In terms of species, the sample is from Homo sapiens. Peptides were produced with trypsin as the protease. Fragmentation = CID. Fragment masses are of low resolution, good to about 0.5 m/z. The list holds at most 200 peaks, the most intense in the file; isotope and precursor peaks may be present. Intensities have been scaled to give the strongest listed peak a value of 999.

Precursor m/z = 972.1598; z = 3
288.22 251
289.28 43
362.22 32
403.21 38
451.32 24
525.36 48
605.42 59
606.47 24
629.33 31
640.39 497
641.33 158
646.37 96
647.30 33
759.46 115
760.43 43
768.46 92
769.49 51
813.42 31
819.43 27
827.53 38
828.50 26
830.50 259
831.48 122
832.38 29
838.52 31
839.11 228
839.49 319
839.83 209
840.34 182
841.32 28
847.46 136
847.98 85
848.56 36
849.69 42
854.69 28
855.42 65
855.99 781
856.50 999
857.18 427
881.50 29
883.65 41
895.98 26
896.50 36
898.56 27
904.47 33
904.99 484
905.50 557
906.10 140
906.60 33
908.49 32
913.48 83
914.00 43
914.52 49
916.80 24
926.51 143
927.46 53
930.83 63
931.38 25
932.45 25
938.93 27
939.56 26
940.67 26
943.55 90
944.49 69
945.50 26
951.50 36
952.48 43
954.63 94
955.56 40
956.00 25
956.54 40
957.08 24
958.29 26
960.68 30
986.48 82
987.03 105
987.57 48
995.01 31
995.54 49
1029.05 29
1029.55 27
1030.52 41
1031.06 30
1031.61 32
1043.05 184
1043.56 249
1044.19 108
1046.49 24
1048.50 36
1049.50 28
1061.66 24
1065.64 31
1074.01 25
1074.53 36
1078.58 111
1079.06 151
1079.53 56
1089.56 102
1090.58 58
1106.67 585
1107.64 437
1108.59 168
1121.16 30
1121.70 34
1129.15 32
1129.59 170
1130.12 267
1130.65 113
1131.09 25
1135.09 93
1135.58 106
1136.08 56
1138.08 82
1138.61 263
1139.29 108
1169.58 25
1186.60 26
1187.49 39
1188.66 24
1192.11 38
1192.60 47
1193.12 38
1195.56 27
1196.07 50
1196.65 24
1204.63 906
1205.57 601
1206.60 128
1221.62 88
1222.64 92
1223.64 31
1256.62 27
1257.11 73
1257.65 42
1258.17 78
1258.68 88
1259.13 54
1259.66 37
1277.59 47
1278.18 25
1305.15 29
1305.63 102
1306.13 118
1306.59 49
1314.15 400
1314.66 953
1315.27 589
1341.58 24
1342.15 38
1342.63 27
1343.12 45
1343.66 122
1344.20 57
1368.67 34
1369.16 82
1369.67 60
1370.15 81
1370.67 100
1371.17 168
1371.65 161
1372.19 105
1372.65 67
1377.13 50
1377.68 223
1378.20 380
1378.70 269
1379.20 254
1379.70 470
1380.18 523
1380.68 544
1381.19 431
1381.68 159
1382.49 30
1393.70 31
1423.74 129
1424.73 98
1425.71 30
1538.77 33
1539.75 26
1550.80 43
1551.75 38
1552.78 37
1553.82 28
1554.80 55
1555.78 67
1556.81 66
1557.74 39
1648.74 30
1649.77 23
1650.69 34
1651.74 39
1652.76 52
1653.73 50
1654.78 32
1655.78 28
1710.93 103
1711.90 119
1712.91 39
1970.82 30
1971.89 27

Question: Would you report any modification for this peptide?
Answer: Yes, modified as follows: a TMTpro tag on the N-terminus and a TMTpro tag on K10.

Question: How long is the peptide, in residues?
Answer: The peptide has 20 residues.

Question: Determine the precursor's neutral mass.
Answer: The neutral mass is 2913.458 Da, from (m/z − 1.00728) × 3.

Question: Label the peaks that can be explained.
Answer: 288.22 y2 +LR; 403.21 y3 +D; 646.37 y5 +NE; 759.46 y6 +L; 830.50 y7 +A; 943.55 y8 +I; 1106.67 y9 +Y; 1221.62 y10 +D; 1710.93 y12 +GK(tmtpro); 855.99 y12^2; 913.48 y13^2 +D; 1138.08 y17^2; 362.22 b1 +(tmtpro)-G; 525.36 b2 +Y; 640.39 b3 +D; 768.46 b4 +Q; 855.42 b5 +S; 926.51 b6 +A; 1089.56 b7 +Y; 1204.63 b8 +D; 847.46 b10^2 +GK(tmtpro); 904.99 b11^2 +D; 1043.05 b13^2 +YI; 1078.58 b14^2 +A; 1135.58 b15^2 +L; 1314.15 b18^2 +NED; 1371.17 b19^2 +L; 629.33 y5-17; 813.42 y7-17; 908.49 b6-18; 641.33 b3+i; 647.30 y5+i; 760.43 y6+i; 769.49 b4+i; 831.48 y7+i; 927.46 b6+i; 944.49 y8+i; 1090.58 b7+i; 1107.64 y9+i; 1205.57 b8+i; 1711.90 y12+i

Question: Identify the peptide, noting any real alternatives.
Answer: (tmtpro)-GYDQSAYDGK(tmtpro)DYIALNEDLR [99%]

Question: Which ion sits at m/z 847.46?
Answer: Peak m/z 847.46 -> b10^2: the first 10 residues (GYDQSAYDGK), charge 2+.

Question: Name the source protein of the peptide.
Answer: HLA class I histocompatibility antigen, C alpha chain (HLA-C, P10321), residues 136 to 155.

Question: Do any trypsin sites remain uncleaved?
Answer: Missed cleavage count: 1; located after K10.

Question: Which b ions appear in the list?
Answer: b1, b2, b3, b4, b5, b6, b7, b8, b10, b11, b13, b14, b15, b18 and b19.